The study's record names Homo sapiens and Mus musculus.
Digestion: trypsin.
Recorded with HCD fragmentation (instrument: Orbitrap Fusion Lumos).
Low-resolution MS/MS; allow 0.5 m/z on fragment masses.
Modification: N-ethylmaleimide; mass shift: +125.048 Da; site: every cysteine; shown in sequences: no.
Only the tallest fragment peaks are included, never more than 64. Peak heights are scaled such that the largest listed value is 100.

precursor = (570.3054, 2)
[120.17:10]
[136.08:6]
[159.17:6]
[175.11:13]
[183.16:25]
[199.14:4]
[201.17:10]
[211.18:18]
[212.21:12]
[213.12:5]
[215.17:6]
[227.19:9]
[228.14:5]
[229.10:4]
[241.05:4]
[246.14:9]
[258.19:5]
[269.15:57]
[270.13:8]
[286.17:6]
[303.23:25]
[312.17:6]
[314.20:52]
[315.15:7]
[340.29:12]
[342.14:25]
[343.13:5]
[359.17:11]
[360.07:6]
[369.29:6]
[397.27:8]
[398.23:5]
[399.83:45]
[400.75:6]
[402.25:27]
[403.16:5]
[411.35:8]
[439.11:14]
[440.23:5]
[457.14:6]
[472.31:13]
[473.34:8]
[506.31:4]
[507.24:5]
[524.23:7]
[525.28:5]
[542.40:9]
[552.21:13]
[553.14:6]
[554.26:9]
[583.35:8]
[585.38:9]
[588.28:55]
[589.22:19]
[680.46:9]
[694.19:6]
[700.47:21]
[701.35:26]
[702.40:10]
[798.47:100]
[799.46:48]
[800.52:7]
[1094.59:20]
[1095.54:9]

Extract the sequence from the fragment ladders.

The neutral mass calculated from the precursor m/z 570.3054 and charge 2+ is 1138.596 Da.

y ladder, read from the C-terminal end, beginning with water plus a proton (19.018):
y1 175.11: +156.09 = R
y2 246.14: +71.03 = A
y3 303.23: +57.09 = G
y4 402.25: +99.02 = V
y5 588.28: +186.03 = W
y6 701.35: +113.07 = L/I
y7 798.47: +97.12 = P
Delta (MH+ - last y): 341.13 = a gap that fits C(+125.05) + L/I (order open)

The b series is read from the N-terminus and starts from a proton (1.007):
b2 342.14: +341.13 = a gap that fits C(+125.05) + L/I (order open)
b3 439.11: +96.97 = P
b4 552.21: +113.10 = L/I

These steps get as far as [341.13]PLWVGAR, leaving the gaps open. I and L are not distinguished.

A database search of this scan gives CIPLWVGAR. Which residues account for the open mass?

341.13 Da is C(+125.05)I, whose residues add up to 341.141.
Whole peptide: calculated 1138.596 Da, measured 1138.596.

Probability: 0.99
Assignments: 159.17: immonium W; 175.11: y1; 201.17: a1; 246.14: y2; 286.17: y3-NH3; 303.23: y3; 314.20: a2; 342.14: b2; 399.83: y7++; 402.25: y4; 403.16: y4 isotope; 439.11: b3; 440.23: b3 isotope; 552.21: b4; 553.14: b4 isotope; 588.28: y5; 589.22: y5 isotope; 701.35: y6; 702.40: y6 isotope; 798.47: y7; 799.46: y7 isotope